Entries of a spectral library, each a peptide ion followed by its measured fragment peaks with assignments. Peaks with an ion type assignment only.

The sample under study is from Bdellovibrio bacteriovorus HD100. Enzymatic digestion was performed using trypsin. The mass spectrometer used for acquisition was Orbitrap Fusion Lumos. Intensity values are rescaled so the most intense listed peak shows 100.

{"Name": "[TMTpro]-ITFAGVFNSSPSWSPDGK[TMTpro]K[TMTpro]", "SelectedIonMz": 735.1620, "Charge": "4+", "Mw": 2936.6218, "peak_mz": [120.080, 262.118, 305.214, 418.297, 451.319, 470.824, 519.345, 528.339, 537.310, 576.864, 620.380, 666.414, 713.420, 737.450, 756.934, 794.471, 805.461, 848.976, 865.545, 892.488, 893.540, 940.644, 1040.609, 1152.720, 1239.761], "intensity": [30, 12, 6, 16, 15, 29, 14, 6, 6, 80, 43, 24, 19, 24, 16, 100, 70, 9, 10, 6, 70, 7, 12, 13, 6], "annotation": ["imm F", "int. FN", "intact tag", "b1", "y1", "y3++", "b2", "y4++", "y9+++", "y5++", "y6++", "b3", "y7++", "b4", "y8++", "b5", "y9++", "y10++", "a6", "y11++", "b6", "y3", "b7", "y5", "y6"]}
Probability: 99%

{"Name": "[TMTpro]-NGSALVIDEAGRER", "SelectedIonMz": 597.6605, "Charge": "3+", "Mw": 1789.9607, "peak_mz": [294.663, 305.214, 359.185, 563.312, 634.346, 678.339, 686.860, 700.341, 717.361, 747.431, 846.494, 928.446, 945.475, 1027.521, 1044.537, 1074.602], "intensity": [25, 36, 75, 21, 100, 14, 14, 17, 51, 89, 34, 32, 32, 16, 17, 14], "annotation": ["y5++", "intact tag", "y6++", "b3", "b4", "y13-NH3++", "y13++", "y6-NH3", "y6", "b5", "b6", "y8-NH3", "y8", "y9-NH3", "y9", "b8"]}
Probability: 99%